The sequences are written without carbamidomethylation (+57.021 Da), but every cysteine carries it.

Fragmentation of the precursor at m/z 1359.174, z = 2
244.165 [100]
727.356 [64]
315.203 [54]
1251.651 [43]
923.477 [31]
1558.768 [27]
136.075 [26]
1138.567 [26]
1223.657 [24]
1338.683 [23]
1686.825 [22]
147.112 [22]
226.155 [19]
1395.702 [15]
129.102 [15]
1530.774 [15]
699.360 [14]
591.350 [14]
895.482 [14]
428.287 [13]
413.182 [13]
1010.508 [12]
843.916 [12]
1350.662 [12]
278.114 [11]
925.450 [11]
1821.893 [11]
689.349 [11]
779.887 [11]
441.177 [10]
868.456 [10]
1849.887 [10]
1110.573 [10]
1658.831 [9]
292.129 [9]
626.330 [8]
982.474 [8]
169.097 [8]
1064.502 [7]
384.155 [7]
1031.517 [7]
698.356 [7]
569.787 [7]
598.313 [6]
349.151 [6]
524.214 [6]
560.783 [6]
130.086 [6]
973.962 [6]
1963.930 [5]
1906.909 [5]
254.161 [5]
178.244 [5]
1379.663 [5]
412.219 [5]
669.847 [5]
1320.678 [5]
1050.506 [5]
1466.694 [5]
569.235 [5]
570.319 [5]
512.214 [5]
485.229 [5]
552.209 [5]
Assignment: RPACLEPVSQISGYQYGGYYIAPK [very high]
Modifications: only the fixed ones | Matched intensity: 93% | Bond coverage: 20 of 23 | Residues whose order the peaks leave open: R1-P2, A3-C4, P7-V8
Peak assignments:
y1-H2O	129.102
y1-NH3	130.086
Imm-Y	136.075
y1	147.112
internal PA	169.097
y2-H2O	226.155
y2	244.165
b2	254.161
internal YGG	278.114
internal YQ	292.129
y3	315.203
internal GYQ	349.151
internal GYY	384.155
internal PVSQ	412.219
y4	428.287
internal YGGY	441.177
b4	485.229
internal GYQY	512.214
a5	570.319
y5	591.350
b5	598.313
b12²⁺	669.847
b13-H2O²⁺	689.349
b13²⁺	698.356
a6	699.360
b6	727.356
b14²⁺	779.887
b15²⁺	843.916
y8	868.456
a8	895.482
b8	923.477
b16²⁺	925.450
b18-NH3²⁺	973.962
b18²⁺	982.474
b9	1010.508
y9	1031.517
a10	1110.573
b10	1138.567
a11	1223.657
b11	1251.651
b12-H2O	1320.678
b12	1338.683
p-NH3²⁺	1350.662
y12	1379.663
b13	1395.702
y13	1466.694
a14	1530.774
b14	1558.768
a15	1658.831
b15	1686.825
a16	1821.893
b16	1849.887
b17	1906.909
b18	1963.930

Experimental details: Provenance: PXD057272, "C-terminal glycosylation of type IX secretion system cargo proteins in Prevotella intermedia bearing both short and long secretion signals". Taxon: Prevotella intermedia ATCC 25611 = DSM 20706. Sample conditions: strain: ATCC 25611; medium: brain-heart infusion and tryptic soy broth with hemin, vitamin K and cysteine; time: 24 h growth. Proteolysis: trypsin. MS used: Orbitrap Fusion Lumos.